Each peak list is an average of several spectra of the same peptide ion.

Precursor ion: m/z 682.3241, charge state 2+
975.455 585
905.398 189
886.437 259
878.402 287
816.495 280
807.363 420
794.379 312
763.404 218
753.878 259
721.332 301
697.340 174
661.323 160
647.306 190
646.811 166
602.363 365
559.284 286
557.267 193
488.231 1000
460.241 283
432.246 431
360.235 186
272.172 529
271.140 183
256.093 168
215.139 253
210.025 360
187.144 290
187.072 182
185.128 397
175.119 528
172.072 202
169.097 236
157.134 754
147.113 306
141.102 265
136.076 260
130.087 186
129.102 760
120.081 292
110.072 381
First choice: ADS[+27.9949]AEVSMIPSTK [45%]; ADSAEVS[+27.9949]MIPSTK [35%]; ADSAEVSMIPS[+27.9949]TK [5%]
Source protein: Probable transcriptional regulatory protein YebC (yebC, P0A8A0)
Assignments under the best match: 129.102 y1-H2O; 130.087 y1-NH3; 147.113 y1; 187.072 b2; 432.246 y4; 646.811 y12++; 647.306 y12++ 13C; 763.404 y7

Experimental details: Origin (species): Escherichia coli. Acquired with HCD fragmentation.